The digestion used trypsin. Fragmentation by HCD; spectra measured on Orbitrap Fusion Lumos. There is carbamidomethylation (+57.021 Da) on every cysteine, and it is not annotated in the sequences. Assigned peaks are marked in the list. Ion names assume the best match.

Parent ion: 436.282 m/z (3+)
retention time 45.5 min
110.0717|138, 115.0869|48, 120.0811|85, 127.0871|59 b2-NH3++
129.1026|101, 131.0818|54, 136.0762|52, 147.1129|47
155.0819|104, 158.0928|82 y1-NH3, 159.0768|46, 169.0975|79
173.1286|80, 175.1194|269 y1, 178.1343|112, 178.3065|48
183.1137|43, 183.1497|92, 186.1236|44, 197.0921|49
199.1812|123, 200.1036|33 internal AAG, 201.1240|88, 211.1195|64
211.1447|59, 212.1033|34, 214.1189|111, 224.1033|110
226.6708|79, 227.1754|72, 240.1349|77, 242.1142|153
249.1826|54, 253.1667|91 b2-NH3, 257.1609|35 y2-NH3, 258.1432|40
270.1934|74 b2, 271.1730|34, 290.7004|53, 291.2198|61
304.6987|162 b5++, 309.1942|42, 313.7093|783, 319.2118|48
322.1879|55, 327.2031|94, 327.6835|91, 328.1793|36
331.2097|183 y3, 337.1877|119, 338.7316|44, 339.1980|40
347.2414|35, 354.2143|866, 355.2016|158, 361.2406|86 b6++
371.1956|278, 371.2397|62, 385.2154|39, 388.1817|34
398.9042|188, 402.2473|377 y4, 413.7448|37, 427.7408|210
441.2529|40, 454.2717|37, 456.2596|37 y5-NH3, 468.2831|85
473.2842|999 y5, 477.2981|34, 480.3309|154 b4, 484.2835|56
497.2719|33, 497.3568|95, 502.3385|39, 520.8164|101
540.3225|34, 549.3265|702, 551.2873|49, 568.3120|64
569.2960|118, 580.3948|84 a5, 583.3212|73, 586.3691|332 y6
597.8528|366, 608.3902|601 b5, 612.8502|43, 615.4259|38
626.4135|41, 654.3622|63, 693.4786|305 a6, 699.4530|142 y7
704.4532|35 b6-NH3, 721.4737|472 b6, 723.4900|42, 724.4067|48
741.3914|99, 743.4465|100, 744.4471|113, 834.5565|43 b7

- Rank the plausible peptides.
  IRPLQLLAAGVR (near certain)